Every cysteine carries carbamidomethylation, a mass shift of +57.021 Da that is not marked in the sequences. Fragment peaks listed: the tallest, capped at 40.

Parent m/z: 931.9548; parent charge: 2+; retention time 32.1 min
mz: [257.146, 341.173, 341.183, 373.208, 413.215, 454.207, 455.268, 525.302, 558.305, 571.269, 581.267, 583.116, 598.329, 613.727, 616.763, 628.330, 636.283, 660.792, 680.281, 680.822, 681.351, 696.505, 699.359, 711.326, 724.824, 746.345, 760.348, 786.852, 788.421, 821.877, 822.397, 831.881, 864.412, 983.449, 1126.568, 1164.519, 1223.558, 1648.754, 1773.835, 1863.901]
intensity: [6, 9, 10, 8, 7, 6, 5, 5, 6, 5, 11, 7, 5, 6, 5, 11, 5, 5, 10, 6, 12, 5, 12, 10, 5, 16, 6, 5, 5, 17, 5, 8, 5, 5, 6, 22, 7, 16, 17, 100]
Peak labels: 1164.519 y13; 1648.754 y19; 373.208 b4; 628.330 b7 +PSA; 699.359 b8 +A; 1773.835 b20; 525.302 y6-18; 681.351 b8-18; 341.183 int(APAT)
Best match: TIASPSAAPADASAAPATAIA with a potassium ion in place of a proton (+37.956 Da) (unlocalised) [40%]; another sequence or form [60%]
Neutral mass: 1861.895 Da

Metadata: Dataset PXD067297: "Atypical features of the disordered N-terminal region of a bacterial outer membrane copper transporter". The sample material stems from Caulobacter vibrioides NA1000. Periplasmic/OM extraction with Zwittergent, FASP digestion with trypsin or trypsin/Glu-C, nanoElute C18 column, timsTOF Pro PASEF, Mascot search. Proteins were cut into peptides with trypsin. Source instrument: timsTOF Pro.